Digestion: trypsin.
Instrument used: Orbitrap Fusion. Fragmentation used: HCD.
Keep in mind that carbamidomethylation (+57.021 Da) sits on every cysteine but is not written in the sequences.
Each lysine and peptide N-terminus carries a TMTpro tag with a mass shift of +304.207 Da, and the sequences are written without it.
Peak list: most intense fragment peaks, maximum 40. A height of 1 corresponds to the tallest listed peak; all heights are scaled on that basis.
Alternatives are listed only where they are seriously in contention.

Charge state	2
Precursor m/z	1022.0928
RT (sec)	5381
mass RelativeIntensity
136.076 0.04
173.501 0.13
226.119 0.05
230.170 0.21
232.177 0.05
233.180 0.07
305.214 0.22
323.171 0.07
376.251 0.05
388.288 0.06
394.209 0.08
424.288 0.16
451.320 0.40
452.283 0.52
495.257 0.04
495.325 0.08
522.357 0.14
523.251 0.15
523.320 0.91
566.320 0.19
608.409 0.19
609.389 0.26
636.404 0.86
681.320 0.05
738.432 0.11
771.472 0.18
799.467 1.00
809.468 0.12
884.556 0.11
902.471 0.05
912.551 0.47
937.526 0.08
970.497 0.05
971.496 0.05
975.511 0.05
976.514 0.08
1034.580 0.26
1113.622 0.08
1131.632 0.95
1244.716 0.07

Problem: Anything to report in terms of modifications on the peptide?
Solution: Negative.

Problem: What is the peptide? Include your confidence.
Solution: FAIYLPPQAESAK 99%

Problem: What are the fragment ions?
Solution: [(451.320, "y1"), (522.357, "y2"), (609.389, "y3"), (738.432, "y4"), (809.468, "y5"), (937.526, "y6"), (1034.580, "y7"), (1131.632, "y8"), (566.320, "y8++"), (1244.716, "y9"), (452.283, "b1"), (523.320, "b2"), (636.404, "b3"), (799.467, "b4"), (912.551, "b5"), (1113.622, "y8-H2O"), (424.288, "a1"), (495.325, "a2"), (608.409, "a3"), (771.472, "a4"), (884.556, "a5"), (226.119, "internal PQ"), (323.171, "internal PPQ"), (394.209, "internal PPQA"), (523.251, "internal PPQAE"), (136.076, "imm(Y)"), (305.214, "whole tag")]

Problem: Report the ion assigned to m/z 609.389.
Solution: Peak m/z 609.389 -> y3: the last 3 residues (SAK), charge 1+.

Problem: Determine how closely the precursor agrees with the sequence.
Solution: The mass error is +0.6 ppm, as the calculated m/z is 1022.0922.

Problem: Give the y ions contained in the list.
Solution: y1, y2, y3, y4, y5, y6, y7, y8 and y9.